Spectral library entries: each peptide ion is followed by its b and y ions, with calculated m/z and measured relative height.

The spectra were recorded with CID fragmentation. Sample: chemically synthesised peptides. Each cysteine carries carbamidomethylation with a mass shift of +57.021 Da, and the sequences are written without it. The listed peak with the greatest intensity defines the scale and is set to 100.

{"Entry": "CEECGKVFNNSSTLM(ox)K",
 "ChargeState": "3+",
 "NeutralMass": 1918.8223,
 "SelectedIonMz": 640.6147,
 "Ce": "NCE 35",
 "peakList": [[254.644,1,"y4(2+)"],[290.081,17,"b2"],[294.148,6,"y2"],[298.160,2,"y5(2+)"],[398.697,1,"y7(2+)"],[407.232,4,"y3"],[419.123,15,"b3"],[432.173,5,"b7(2+)"],[455.719,19,"y8(2+)"],[505.707,8,"b8(2+)"],[508.280,17,"y4"],[529.253,8,"y9(2+)"],[562.729,8,"b9(2+)"],[579.154,11,"b4"],[595.312,29,"y5"],[619.750,51,"b10(2+)"],[663.266,7,"b11(2+)"],[671.345,25,"y12(2+)"],[682.344,28,"y6"],[706.782,1,"b12(2+)"],[751.361,46,"y13(2+)"],[764.270,8,"b6"],[796.387,22,"y7"],[813.848,3,"b14(2+)"],[815.882,100,"y14(2+)"],[863.339,10,"b7"],[880.403,6,"y15(2+)"],[887.366,6,"b15(2+)"],[910.430,22,"y8"],[1010.407,7,"b8"],[1057.498,8,"y9"],[1124.450,2,"b9"],[1156.567,3,"y10"]]}

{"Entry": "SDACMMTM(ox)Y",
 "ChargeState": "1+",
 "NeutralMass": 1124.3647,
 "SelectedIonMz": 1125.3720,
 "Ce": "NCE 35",
 "peakList": [[329.117,2,"y2"],[430.164,15,"y3"],[434.134,1,"b4"],[561.205,25,"y4"],[565.174,8,"b5"],[692.245,21,"y5"],[696.215,33,"b6"],[797.263,32,"b7"],[852.276,20,"y6"],[923.313,14,"y7"],[944.298,100,"b8"]]}

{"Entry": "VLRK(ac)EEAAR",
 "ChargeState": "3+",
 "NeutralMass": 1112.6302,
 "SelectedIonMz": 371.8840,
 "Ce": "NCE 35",
 "peakList": [[175.119,3,"y1"],[185.134,18,"b3(2+)"],[213.160,8,"b2"],[246.156,6,"y2"],[270.187,4,"b4(2+)"],[317.193,22,"y3"],[334.708,15,"b5(2+)"],[399.229,11,"b6(2+)"],[434.748,3,"b7(2+)"],[446.236,20,"y4"],[451.246,100,"y7(2+)"],[470.267,1,"b8(2+)"],[507.788,76,"y8(2+)"],[539.366,1,"b4"],[575.278,2,"y5"],[668.409,2,"b5"]]}

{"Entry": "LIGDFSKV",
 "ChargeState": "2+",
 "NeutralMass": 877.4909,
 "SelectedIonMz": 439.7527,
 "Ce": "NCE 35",
 "peakList": [[227.175,28,"b2"],[333.213,1,"y3"],[381.213,3,"b7(2+)"],[399.224,4,"b4"],[480.282,5,"y4"],[546.292,1,"b5"],[595.309,2,"y5"],[633.324,2,"b6"],[652.330,100,"y6"],[761.419,6,"b7"],[765.414,3,"y7"]]}